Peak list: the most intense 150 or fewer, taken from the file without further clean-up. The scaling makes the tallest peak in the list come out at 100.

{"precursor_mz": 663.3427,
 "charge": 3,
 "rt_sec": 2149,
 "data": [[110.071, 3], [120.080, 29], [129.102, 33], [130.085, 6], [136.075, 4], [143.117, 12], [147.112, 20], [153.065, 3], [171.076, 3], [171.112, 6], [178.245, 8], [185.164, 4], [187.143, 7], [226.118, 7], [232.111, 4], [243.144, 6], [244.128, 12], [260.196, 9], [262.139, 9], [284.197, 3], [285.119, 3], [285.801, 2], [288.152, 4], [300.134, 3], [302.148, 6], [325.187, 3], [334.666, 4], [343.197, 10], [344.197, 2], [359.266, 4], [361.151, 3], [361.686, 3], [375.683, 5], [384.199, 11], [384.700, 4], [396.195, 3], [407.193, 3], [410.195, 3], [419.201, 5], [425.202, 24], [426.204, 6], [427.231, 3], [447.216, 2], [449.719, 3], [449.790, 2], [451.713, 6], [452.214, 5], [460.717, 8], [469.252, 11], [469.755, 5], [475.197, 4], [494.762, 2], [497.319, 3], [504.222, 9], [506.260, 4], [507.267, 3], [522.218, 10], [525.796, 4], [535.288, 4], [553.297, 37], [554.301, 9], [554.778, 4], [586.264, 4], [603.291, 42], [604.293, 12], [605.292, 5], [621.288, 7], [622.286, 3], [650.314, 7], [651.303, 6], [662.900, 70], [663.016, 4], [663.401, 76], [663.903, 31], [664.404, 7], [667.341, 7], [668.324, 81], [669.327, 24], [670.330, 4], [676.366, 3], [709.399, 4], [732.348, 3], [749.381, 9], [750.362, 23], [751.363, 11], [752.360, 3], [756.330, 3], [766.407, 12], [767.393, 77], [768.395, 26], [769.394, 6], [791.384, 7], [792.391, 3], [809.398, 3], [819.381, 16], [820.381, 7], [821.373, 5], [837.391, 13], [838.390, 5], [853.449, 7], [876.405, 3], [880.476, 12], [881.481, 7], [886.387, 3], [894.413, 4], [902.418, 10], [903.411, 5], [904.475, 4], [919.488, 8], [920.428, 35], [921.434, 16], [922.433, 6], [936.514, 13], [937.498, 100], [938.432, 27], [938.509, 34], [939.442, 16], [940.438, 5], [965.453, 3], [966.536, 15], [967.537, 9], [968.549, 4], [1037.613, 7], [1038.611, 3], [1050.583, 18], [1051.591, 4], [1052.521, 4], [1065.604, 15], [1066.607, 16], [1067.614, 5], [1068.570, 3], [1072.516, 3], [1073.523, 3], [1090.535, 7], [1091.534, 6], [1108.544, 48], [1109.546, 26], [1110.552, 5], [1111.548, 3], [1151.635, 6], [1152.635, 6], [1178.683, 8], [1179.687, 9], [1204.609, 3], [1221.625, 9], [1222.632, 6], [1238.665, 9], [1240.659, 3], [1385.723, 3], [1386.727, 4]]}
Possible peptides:
#1 KNTC(cam)VFSTLGIVN(deam)KYDK: high
Precursor mass error: -1.1 ppm
Explained intensity: 70%
Neutral mass: 1987.006 Da
Order not shown by the fragments: K1-N2, T3-C4
Explained peaks: 147.112 [y1 +K], 262.139 [y2 +D], 425.202 [y3 +Y], 553.297 [y4 +K], 668.324 [y5 +N(deam)], 334.666 [y5^2], 767.393 [y6 +V], 384.199 [y6^2], 880.476 [y7 +I], 937.498 [y8 +G], 469.252 [y8^2], 1050.583 [y9 +L], 525.796 [y9^2], 1151.635 [y10 +T], 1238.665 [y11 +S], 1385.723 [y12 +F], 243.144 [b2 +KN], 504.222 [b4 +TC(cam)], 603.291 [b5 +V], 302.148 [b5^2], 750.362 [b6 +F], 375.683 [b6^2], 837.391 [b7 +S], 419.201 [b7^2], 938.432 [b8 +T], 1108.544 [b10 +LG], 554.778 [b10^2], 1221.625 [b11 +I], 129.102 [y1-H2O], 130.085 [y1-NH3], 244.128 [y2-H2O], 407.193 [y3-H2O], 535.288 [y4-H2O], 650.314 [y5-H2O], 651.303 [y5-NH3], 749.381 [y6-H2O], 919.488 [y8-H2O], 226.118 [b2-NH3], 586.264 [b5-NH3], 732.348 [b6-H2O], 819.381 [b7-H2O], 410.195 [b7-H2O^2], 920.428 [b8-H2O], 460.717 [b8-H2O^2], 1090.535 [b10-H2O], 1204.609 [b11-NH3], 809.398 [a7], 143.117 [int LG-CO], 171.112 [int LG], 284.197 [int LGI], 343.197 [int VN(deam)K], 361.151 [int TC(cam)V], 475.197 [int NTC(cam)V], 506.260 [int VN(deam)KY], 522.218 [int N(deam)KYD], 120.080 [immonium F], 136.075 [immonium Y], 344.197 [int VN(deam)K 13C], 384.700 [y6^2 13C], 426.204 [y3 13C], 469.755 [y8^2 13C], 507.267 [int VN(deam)KY 13C], 554.301 [y4 13C], 604.293 [b5 13C], 605.292 [b5 13C2], 669.327 [y5 13C], 670.330 [y5 13C2], 751.363 [b6 13C], 752.360 [b6 13C2], 768.395 [y6 13C], 769.394 [y6 13C2], 820.381 [b7-H2O 13C], 838.390 [b7 13C], 881.481 [y7 13C], 921.434 [b8-H2O 13C], 922.433 [b8-H2O 13C2], 938.509 [y8 13C], 939.442 [b8 13C], 940.438 [b8 13C2], 1051.591 [y9 13C], 1091.534 [b10-H2O 13C], 1109.546 [b10 13C], 1110.552 [b10 13C2], 1111.548 [b10 13C3], 1152.635 [y10 13C], 1222.632 [b11 13C], 1386.727 [y12 13C]

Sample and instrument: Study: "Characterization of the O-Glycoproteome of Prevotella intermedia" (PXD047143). Sample organism: Prevotella intermedia ATCC 25611 = DSM 20706. Experimental condition: strain: ATCC 25611. Digest: trypsin. The instrument used was Orbitrap Fusion Lumos.